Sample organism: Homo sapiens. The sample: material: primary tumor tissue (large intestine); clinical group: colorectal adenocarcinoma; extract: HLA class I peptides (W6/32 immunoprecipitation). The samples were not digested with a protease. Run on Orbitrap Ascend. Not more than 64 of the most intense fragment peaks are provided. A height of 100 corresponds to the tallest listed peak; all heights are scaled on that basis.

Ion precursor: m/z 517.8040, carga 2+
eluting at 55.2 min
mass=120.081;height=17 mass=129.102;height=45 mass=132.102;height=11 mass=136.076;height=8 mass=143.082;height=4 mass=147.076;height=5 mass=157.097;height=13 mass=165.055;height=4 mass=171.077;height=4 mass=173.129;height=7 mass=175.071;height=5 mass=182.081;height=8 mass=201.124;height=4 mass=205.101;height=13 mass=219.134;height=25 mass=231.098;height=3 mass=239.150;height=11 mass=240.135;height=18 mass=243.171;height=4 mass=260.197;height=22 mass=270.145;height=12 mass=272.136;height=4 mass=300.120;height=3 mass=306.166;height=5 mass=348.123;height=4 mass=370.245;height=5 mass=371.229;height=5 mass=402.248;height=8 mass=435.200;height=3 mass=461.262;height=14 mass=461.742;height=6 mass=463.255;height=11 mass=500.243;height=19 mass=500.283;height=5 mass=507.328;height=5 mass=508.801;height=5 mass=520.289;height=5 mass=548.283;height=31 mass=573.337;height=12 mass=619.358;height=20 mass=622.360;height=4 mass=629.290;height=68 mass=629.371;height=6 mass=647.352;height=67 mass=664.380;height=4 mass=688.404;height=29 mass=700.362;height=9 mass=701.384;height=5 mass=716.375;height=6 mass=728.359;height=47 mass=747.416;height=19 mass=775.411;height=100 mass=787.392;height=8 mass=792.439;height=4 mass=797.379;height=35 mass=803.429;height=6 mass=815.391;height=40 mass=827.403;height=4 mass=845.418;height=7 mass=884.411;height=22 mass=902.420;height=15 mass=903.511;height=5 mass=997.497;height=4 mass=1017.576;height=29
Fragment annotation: 132.102 [y1], 136.076 [Imm-Y], 243.171 [y2-17], 260.197 [y2], 272.136 [b2], 370.245 [y3-18], 371.229 [y3-17], 435.200 [b3], 508.801 [parent-18^2+], 520.289 [a4], 548.283 [b4], 619.358 [a5], 647.352 [b5], 747.416 [a6], 775.411 [b6], 903.511 [b7]
Leading candidate: RDYLVQKL, near certain
Modified residues: none
Calculated monoisotopic mass: 1033.5920 Da
Matched intensity: 33%
Source protein: Vacuolar protein sorting-associated protein 11 homolog (VPS11, Q9H270)
Protein positions: 772-779
Protein's organism: Homo sapiens
Further peaks fit a co-eluting peptide: TMDPKPLAY (2+), giving 182.081 [y1], 348.123 [b3], 463.255 [y4], 688.404 [y6], 803.429 [y7]